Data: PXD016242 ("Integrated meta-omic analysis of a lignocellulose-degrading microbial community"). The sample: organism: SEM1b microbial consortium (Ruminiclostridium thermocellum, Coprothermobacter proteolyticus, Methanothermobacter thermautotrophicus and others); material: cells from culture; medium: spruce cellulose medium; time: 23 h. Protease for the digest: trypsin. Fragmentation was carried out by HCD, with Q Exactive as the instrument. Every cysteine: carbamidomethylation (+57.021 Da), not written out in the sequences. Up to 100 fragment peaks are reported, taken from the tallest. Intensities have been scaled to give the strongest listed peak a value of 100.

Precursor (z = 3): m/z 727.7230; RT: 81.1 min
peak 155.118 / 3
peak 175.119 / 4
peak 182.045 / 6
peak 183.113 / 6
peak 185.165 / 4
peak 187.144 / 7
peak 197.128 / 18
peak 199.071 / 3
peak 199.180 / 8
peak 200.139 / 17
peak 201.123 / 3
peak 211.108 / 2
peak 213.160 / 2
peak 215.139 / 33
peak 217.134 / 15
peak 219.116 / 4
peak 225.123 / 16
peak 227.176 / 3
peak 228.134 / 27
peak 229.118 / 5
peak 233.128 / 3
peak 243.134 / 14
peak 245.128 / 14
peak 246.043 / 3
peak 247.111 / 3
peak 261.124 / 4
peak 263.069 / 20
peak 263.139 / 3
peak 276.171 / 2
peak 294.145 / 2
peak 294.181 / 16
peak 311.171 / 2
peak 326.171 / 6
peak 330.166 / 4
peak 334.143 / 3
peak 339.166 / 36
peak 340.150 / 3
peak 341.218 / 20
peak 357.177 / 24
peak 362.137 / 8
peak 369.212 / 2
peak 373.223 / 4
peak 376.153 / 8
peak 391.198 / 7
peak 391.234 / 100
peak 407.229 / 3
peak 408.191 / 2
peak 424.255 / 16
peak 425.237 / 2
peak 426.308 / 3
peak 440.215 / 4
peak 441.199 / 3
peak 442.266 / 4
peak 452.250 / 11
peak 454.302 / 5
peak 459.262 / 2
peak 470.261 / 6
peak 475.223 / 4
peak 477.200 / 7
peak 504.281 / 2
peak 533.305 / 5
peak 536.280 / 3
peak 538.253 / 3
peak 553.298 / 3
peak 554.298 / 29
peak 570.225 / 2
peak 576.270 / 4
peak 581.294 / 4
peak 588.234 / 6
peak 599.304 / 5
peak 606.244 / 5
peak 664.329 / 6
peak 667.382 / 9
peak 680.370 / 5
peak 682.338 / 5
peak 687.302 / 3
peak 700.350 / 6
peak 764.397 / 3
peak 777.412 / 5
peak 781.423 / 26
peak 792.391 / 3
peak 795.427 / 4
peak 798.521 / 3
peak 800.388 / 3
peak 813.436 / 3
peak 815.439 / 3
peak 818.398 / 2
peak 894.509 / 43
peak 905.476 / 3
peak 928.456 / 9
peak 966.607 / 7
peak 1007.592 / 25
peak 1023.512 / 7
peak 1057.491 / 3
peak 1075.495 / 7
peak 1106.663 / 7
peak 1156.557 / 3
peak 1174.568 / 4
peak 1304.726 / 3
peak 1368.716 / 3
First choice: ELNIETIDM[Oxidation]VIINLYPFK (99%)
Formula: C101H161N21O30S; Calculated mass: 2180.1439 Da; Mass error: +1.5 ppm; Explained intensity: 79%; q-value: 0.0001; Protein: Bifunctional purine biosynthesis protein PurH (purH, A3DEU9); Protein's organism: Acetivibrio thermocellus; Precursor neutral mass: 2180.147 Da; Order taken from the database: E1-L2, F17-K18
Peak annotations: y2 294.181 | y3 391.234 | y4 554.298 | y5 667.382 | y6 781.423 | y7 894.509 | y8 1007.592 | y9 1106.663 | y11 1368.716 | b2 243.134 | b3 357.177 | b4 470.261 | b5 599.304 | b6 700.350 | b7 813.436 | b8 928.456 | b9 1075.495 | b10 1174.568 | y2-H2O 276.171 | y3-H2O 373.223 | y6-NH3 764.397 | y11-CH4SO 1304.726 | b2-H2O 225.123 | b3-H2O 339.166 | b3-NH3 340.150 | b4-H2O 452.250 | b5-H2O 581.294 | b6-H2O 682.338 | b7-H2O 795.427 | b9-H2O 1057.491 | b10-H2O 1156.557 | a2 215.139 | a4 442.266 | VI-CO internal 185.165 | II-CO internal 199.180 | LN-CO internal 200.139 | ID-CO internal 201.123 | VI internal 213.160 | PF-CO internal 217.134 | M[Oxidation]V-CO internal 219.116 | II internal 227.176 | LN internal 228.134 | ID internal 229.118 | YP-CO internal 233.128 | PF internal 245.128 | M[Oxidation]V internal 247.111 | YP internal 261.124 | DM[Oxidation] internal 263.069 | TID internal 330.166 | LNI internal 341.218 | DM[Oxidation]V internal 362.137 | IDM[Oxidation] internal 376.153 | NLY internal 391.198 | YPF internal 408.191 | IINL internal 454.302 | IDM[Oxidation]V internal 475.223 | TIDM[Oxidation] internal 477.200 | INLY internal 504.281